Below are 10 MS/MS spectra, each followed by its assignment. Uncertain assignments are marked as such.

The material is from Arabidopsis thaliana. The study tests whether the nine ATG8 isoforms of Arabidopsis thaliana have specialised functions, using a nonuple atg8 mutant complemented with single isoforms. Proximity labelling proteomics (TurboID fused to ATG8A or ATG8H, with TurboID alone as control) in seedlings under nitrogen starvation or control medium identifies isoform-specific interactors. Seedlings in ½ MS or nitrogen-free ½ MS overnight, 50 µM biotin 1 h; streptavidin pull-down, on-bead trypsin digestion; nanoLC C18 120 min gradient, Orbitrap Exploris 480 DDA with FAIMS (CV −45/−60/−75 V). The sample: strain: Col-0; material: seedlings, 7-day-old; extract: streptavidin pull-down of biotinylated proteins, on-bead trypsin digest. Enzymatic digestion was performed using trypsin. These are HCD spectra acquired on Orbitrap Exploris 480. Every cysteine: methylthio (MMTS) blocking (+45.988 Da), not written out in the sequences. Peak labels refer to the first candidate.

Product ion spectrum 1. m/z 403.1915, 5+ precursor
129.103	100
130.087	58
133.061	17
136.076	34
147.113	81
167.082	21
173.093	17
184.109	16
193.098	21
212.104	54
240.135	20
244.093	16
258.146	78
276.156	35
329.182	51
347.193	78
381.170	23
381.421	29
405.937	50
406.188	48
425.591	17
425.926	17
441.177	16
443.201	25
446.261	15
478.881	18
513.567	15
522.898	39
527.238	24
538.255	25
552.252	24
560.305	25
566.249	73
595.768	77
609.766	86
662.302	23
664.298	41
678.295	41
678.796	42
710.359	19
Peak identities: {"y1 +K": 147.113, "y2 +E": 276.156, "y3 +A": 347.193, "y4 +V": 446.261, "y5 +N": 560.305, "y6²⁺ +P": 329.182, "b11²⁺": 609.766, "b12²⁺ +H": 678.295, "b14³⁺ +PN": 522.898, "y1-H2O": 129.103, "y1-NH3": 130.087, "y2-H2O": 258.146, "int. PN-CO": 184.109, "int. PN": 212.104, "imm(Y)": 136.076, "b12²⁺+i": 678.796}
Candidates:
1. DQNYPGAIAIHHPNVAEK plus a calcium ion in place of two protons (+37.947 Da), site not determined 0.40

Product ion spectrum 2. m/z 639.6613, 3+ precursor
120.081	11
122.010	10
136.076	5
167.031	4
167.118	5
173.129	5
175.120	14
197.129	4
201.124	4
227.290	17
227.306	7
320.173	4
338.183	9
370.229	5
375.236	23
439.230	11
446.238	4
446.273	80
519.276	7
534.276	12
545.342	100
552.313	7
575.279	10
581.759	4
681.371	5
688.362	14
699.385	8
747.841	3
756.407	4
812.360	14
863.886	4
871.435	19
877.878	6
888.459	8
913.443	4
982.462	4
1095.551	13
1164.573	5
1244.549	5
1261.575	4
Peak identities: {"y1 +R": 175.120, "y3 +SL": 375.236, "y4 +A": 446.273, "y5 +V": 545.342, "b2 +SL": 201.124, "b3 +H": 338.183, "b4 +T": 439.230, "b5 +L": 552.313, "b6 +F": 699.385, "b7 +G": 756.407, "b8 +D": 871.435, "b9 +E[Dehydrated]": 982.462, "b10 +L": 1095.551, "b11 +C": 1244.549, "b3-H2O": 320.173, "b6-H2O": 681.371, "a2": 173.129, "imm(F)": 120.081}
Candidates:
1. SLHTLFGDE[Dehydrated]LCKVASLR 0.80
2. SLHTLFGD[Dehydrated]ELCKVASLR 0.05

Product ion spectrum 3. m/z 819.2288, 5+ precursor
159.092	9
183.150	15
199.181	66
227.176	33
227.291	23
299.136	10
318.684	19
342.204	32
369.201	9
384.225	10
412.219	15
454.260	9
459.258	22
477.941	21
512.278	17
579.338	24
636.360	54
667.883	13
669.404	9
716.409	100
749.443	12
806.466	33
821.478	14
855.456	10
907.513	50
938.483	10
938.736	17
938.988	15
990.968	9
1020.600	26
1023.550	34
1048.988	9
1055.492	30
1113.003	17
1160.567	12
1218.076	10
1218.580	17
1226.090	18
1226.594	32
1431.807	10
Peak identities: {"y3 +HGR": 369.201, "y5 +PI": 579.338, "y6 +G": 636.360, "y6²⁺": 318.684, "y7 +I": 749.443, "y8 +G": 806.466, "y9 +T": 907.513, "y9²⁺": 454.260, "y10 +I": 1020.600, "y14²⁺": 667.883, "y15 +P": 1431.807, "y15²⁺": 716.409, "y15³⁺": 477.941, "y17²⁺ +PL": 821.478, "b2 +LL": 227.176, "b3 +D": 342.204, "b22²⁺": 1226.090, "a2": 199.181, "int. PSGG": 299.136, "int. PSGGI": 412.219, "b22²⁺+i": 1226.594}
Candidates:
1. LLDPGSSFLELSQLAGHELYEEPLPSGGIITGIGPIHGR with a sodium ion in place of a proton (+21.982 Da); the site is not settled 0.40

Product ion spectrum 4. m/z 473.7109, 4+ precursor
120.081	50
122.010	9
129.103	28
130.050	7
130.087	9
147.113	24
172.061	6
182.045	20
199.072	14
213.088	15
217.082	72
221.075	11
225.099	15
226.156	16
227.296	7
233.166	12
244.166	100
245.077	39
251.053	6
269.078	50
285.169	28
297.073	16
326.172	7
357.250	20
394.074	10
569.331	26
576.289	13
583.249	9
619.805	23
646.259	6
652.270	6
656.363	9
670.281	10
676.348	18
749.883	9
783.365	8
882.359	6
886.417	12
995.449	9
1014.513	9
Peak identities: {"y1 +K": 147.113, "y2 +P": 244.166, "y3 +L": 357.250, "y5 +PD": 569.331, "y5²⁺": 285.169, "y6 +S": 656.363, "y8 +DD": 886.417, "y9 +K": 1014.513, "y10²⁺ +H": 576.289, "y11²⁺ +S": 619.805, "y12²⁺ +L": 676.348, "y13²⁺ +F": 749.883, "b2 +N[Deamidated]E": 245.077, "b3 +C": 394.074, "y1-H2O": 129.103, "y1-NH3": 130.087, "y2-H2O": 226.156, "a2": 217.082, "int. PD": 213.088, "int. SH": 225.099, "int. CF-CO": 269.078, "int. CF": 297.073, "int. PDL": 326.172, "imm(F)": 120.081}
Candidates:
1. N[Deamidated]ECFLSHKDDSPDLPK 0.95
Formula: C80H122N20O29S2
Backbone bonds with an ion: 12 of 15

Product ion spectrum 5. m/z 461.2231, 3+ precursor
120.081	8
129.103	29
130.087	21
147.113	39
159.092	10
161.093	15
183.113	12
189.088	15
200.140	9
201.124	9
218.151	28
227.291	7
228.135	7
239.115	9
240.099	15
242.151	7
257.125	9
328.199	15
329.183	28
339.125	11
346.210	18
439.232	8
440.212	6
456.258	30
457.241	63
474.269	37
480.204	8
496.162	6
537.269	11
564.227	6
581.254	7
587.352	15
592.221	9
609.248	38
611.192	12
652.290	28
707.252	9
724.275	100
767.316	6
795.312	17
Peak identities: {"y1 +K": 147.113, "y2 +A": 218.151, "y3 +Q": 346.210, "y4 +Q": 474.269, "y5 +L": 587.352, "b2 +LN": 228.135, "b5 +DLE[Cation:Al]": 609.248, "b6 +D": 724.275, "b7 +A": 795.312, "y1-H2O": 129.103, "y1-NH3": 130.087, "y2-NH3": 201.124, "y3-H2O": 328.199, "y3-NH3": 329.183, "y4-H2O": 456.258, "y4-NH3": 457.241, "b5-NH3": 592.221, "b6-NH3": 707.252, "a2": 200.140, "a5": 581.254, "a7": 767.316, "int. LQ": 242.151, "int. QQ": 257.125, "int. NDLE[Cation:Al]": 496.162}
Candidates:
1. LNDLEDALQQAK with an aluminium ion in place of three protons (+23.958 Da) (unlocalised) 0.90

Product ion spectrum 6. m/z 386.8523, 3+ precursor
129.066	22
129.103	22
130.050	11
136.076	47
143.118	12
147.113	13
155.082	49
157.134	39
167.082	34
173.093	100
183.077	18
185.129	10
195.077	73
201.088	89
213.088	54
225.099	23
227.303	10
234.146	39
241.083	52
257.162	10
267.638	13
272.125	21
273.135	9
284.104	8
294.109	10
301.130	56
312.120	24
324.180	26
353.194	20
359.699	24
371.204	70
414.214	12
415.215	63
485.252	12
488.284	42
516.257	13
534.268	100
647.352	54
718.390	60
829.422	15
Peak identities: {"y1 +K": 147.113, "y2 +S": 234.146, "y3 +H": 371.204, "y4 +Y": 534.268, "y4²⁺": 267.638, "y5 +L": 647.352, "y5²⁺": 324.180, "y6 +A": 718.390, "y6²⁺": 359.699, "y7 +E[Dehydrated]": 829.422, "y7²⁺": 415.215, "y1-H2O": 129.103, "y3-H2O": 353.194, "y4-H2O": 516.257, "b2-H2O": 241.083, "b3-H2O": 312.120, "int. AE[Dehydrated]-CO": 155.082, "int. AL-CO": 157.134, "int. EA-CO": 173.093, "int. AE[Dehydrated]": 183.077, "int. AL": 185.129, "int. EA": 201.088, "int. HS": 225.099, "int. YH-CO": 273.135, "int. YH": 301.130, "int. LYH": 414.214, "int. ALYH": 485.252, "imm(Y)": 136.076}
Candidates:
1. EEAE[Dehydrated]ALYHSK 0.80

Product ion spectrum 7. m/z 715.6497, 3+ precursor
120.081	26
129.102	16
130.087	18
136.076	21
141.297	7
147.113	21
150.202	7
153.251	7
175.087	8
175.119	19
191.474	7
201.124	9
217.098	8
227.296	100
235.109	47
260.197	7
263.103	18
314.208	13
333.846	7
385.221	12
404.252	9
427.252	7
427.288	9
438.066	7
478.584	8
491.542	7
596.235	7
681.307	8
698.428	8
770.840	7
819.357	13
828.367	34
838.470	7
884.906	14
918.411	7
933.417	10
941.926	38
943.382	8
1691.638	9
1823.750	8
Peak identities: {"y1 +K": 147.113, "y2 +L": 260.197, "y4 +GS": 404.252, "y8": 838.470, "y15²⁺": 828.367, "y16²⁺ +I": 884.906, "y17²⁺ +N": 941.926, "b2 +DF": 263.103, "y1-H2O": 129.102, "y1-NH3": 130.087, "y15-H2O²⁺": 819.357, "y17-NH3²⁺": 933.417, "a2": 235.109, "int. SL": 201.124, "imm(F)": 120.081, "imm(Y)": 136.076}
Candidates:
1. DFNIDEVYSGESSFIGSLK with a calcium ion in place of two protons (+37.947 Da); the site is not settled 0.40

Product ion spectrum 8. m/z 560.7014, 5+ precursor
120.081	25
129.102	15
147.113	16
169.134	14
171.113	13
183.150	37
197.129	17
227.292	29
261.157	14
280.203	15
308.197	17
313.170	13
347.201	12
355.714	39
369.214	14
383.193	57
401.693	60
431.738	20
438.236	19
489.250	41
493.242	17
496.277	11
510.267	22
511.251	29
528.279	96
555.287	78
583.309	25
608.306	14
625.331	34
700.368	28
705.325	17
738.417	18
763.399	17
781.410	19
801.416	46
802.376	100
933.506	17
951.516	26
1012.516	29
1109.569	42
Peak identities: {"y1 +K": 147.113, "y2 +N": 261.157, "y4 +PM": 489.250, "y6 +SE": 705.325, "y7 +P": 802.376, "y7²⁺": 401.693, "y9 +PI": 1012.516, "y10 +P": 1109.569, "y10²⁺": 555.287, "b2 +IG": 171.113, "b6": 528.279, "b7 +P": 625.331, "b8 +I": 738.417, "y1-H2O": 129.102, "b6-H2O": 510.267, "b6-NH3": 511.251, "b7-NH3": 608.306, "int. PV-CO": 169.134, "int. PV": 197.129, "int. PIP": 308.197, "int. PTVA": 369.214, "int. PVAD": 383.193, "int. PVADI": 496.277, "int. PVADIS": 583.309}
Candidates:
1. IGAATNPIPVADISPTVAPPIPSEPMNK as its M+2 isotope 0.90
Formula: C125H205N31O39S
Backbone bonds with an ion: 11 of 27

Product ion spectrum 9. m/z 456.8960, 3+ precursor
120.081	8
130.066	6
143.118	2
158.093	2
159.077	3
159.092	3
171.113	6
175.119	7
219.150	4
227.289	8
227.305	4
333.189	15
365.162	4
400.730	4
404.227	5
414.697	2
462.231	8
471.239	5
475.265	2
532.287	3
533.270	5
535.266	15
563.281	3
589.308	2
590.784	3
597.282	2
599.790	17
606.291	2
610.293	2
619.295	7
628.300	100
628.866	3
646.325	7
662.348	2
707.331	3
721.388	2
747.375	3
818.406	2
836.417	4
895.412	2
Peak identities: no ion series assigned
Candidates: unassigned

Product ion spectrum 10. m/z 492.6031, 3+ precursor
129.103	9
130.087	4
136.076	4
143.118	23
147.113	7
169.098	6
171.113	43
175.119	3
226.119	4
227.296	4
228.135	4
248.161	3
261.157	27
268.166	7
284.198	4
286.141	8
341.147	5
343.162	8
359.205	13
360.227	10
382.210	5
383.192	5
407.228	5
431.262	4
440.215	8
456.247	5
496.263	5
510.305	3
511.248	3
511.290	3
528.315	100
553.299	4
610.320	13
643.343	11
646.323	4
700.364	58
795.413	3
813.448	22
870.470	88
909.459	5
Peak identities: {"y1 +R": 175.119, "y3 +PS": 359.205, "y4 +H": 496.263, "y7 +GEL": 795.413, "y8 +N": 909.459}
Candidates:
1. VLTT[Dehydrated]GINGELHPSR 0.20
2. VLT[Dehydrated]TGINGELHPSR 0.20
3. FLEQQNQVLQTK 0.05